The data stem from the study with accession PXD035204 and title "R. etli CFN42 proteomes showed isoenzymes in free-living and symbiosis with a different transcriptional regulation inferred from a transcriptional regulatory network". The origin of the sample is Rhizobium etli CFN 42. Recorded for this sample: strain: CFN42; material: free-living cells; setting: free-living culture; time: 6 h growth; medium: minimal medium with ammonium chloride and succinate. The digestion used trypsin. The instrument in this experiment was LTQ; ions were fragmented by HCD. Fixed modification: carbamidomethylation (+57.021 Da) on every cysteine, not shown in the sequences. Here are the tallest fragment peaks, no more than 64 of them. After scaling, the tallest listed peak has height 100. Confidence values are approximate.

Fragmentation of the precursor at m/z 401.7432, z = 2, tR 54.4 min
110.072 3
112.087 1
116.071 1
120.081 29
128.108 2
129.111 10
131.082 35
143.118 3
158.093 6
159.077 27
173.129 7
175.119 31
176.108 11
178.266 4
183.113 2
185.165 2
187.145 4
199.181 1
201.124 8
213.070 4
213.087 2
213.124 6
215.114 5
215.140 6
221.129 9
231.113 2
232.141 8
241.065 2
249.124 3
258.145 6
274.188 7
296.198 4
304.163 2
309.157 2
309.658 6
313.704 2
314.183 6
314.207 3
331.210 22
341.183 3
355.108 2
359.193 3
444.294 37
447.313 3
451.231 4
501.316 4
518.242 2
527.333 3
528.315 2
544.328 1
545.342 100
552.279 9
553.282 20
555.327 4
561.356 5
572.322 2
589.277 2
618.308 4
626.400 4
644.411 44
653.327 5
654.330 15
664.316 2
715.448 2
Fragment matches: y1 (175.119); y2 (232.141); y3 (331.210); y4 (444.294); y5 (545.342); y6 (644.411); y7 (715.448); b2 (159.077); b3 (258.145); b4 (359.193); y1-NH3 (158.093); y2-NH3 (215.114); y3-NH3 (314.183); y5-H2O (527.333); y5-NH3 (528.315); y6-H2O (626.400); y6-H2O^2 (313.704); b4-H2O (341.183); a2 (131.082); int. VT-CO (173.129); int. VT-H2O (183.113); int. TL-CO (187.145); int. VT (201.124); int. TL (215.140); int. VTL-H2O (296.198); int. VTL (314.207); R-NH3 immonium (112.087)
Peptide call: SAVTLVGR [0.99]
Mods: none; Molecular formula: C34H63N11O11; Calculated mass: 801.4709 Da; Error: +1.2 ppm; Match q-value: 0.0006; Organism: Rhizobium etli; Measured neutral mass: 801.472 Da